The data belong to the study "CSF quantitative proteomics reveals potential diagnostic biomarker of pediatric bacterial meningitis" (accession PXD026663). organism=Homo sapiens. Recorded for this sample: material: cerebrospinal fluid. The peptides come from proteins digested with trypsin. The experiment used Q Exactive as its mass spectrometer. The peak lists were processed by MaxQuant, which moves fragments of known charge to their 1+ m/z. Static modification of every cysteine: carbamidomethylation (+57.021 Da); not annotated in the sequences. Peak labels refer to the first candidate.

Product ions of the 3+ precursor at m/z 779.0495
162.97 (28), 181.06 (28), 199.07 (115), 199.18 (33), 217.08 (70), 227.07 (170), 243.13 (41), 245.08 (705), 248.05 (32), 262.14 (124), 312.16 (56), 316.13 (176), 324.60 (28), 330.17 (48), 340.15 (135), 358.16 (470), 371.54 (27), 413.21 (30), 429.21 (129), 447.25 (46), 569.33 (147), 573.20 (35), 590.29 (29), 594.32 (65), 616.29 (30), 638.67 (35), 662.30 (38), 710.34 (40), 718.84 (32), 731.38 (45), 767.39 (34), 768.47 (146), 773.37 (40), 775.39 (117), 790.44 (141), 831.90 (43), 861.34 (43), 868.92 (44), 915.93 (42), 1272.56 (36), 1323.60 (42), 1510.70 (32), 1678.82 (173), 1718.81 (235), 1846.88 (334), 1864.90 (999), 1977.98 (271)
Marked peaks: 262.14 = y(2); 447.25 = y(4); 594.32 = y(5); 731.38 = y(6); 1323.60 = y(11); 662.30 = y(11)++; 718.84 = y(12)++; 775.39 = y(13)++; 1678.82 = y(14); 1864.90 = y(15); 1977.98 = y(16); 245.08 = b(2); 358.16 = b(3); 710.34 = y(12)-NH3++; 1846.88 = y(15)-H2O; 227.07 = b(2)-H2O; 340.15 = b(3)-H2O; 217.08 = a(2); 330.17 = a(3); 773.37 = parent-NH3+++; 243.13 = int EL; 316.13 = int WE; 429.21 = int IWE
Call: EDLIWELLNQAQEHFGKDK and a sodium ion in place of a proton (+21.982 Da), position not fixed by the fragments
How sure: 0.90
Source protein: Serotransferrin (TF, P02787); Protein's organism: Homo sapiens